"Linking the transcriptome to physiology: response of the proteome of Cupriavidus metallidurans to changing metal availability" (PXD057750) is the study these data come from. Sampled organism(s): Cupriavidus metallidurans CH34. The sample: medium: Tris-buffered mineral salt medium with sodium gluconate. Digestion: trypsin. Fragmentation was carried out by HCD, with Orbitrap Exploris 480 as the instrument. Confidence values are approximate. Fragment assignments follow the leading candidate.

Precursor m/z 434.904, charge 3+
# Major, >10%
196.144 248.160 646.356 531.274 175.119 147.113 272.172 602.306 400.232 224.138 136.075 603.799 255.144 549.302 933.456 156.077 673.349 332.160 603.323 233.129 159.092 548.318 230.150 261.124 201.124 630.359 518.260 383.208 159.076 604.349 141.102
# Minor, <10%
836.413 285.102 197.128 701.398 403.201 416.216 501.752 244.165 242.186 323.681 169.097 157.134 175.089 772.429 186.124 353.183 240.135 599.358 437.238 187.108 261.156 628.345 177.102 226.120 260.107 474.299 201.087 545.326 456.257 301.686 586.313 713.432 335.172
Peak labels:
175.119	y1
272.172	y2
400.232	y3
531.274	y4
602.306	y5
673.349	y6
836.413	y7
933.456	y8
630.359	b6
701.398	b7
772.429	b8
255.144	y2-NH3
383.208	y3-NH3
224.138	b3-H2O
332.160	internal PYA
403.201	internal PYAA
136.075	Imm-Y
Call: GALKPYAAMQPR
Chance of being right: 0.99
Alternative assignments: none found
Chemical formula: C58H95N17O15S; Calculated mass: 1301.6914 Da; Backbone bonds with an ion: 8 of 11; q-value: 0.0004; Organism: Cupriavidus metallidurans; Precursor neutral mass: 1301.690 Da; Peptide ends: one end was not made by the enzyme; Order not shown by the fragments: G1-K4